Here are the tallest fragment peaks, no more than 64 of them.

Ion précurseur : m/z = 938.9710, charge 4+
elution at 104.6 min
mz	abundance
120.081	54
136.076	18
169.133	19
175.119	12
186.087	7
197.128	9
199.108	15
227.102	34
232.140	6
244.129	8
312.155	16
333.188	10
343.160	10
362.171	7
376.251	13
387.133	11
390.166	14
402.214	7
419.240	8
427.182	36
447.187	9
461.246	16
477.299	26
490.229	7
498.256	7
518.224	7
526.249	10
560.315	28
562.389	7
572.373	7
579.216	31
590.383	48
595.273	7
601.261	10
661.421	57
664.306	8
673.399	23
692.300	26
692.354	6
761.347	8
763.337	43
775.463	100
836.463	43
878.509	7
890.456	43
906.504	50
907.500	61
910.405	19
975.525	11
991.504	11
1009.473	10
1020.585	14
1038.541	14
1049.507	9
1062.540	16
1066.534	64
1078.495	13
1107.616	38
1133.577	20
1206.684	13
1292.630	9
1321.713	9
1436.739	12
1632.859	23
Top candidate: [TMTpro]-ATIANMC[Carbamidomethyl]PEYGATAAFFPVDDVSIAYLVQTGR (very high)
Mass error: -0.0 ppm
Matched intensity: 75%
Protein: Cytoplasmic aconitate hydratase (Aco1, Q63270)
Protein positions: 294-325
Species: Rattus norvegicus
Observed mass: 3751.855 Da
Peak identities:
775.463 → b5
1066.534 → b7
907.500 → y8
661.421 → b4
120.081 → immonium F
906.504 → b6
590.383 → b3
836.463 → y7
1107.616 → y10
427.182 → int(PVDD)
227.102 → int(PE)
560.315 → y5
477.299 → b2
1632.859 → y15
673.399 → y6
169.133 → int(PV-28)
136.076 → immonium Y
312.155 → int(PVD)
461.246 → y4
199.108 → int(PE-28)
1020.585 → y9
390.166 → int(PEY)
1038.541 → a7
1206.684 → y11
376.251 → b1
175.119 → y1
1436.739 → y13
387.133 → int(C[Carbamidomethyl]PE)
526.249 → int(PVDDV)
333.188 → y3
1292.630 → b9
1049.507 → b7-17
1321.713 → y12
447.187 → int(PEYG)
197.128 → int(PV)
244.129 → int(ATA)
518.224 → int(PEYGA)
186.087 → int(AN)
572.373 → b3-18
878.509 → a6
562.389 → a3
232.140 → y2

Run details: Sample organism: Rattus norvegicus. Experimental condition: material: hippocampus; time: aged (70 weeks old at start); tmt mix: ethanol gavage and water gavage rats; fraction: 6. Digestion was done with trypsin. Acquisition was done on Q Exactive HF.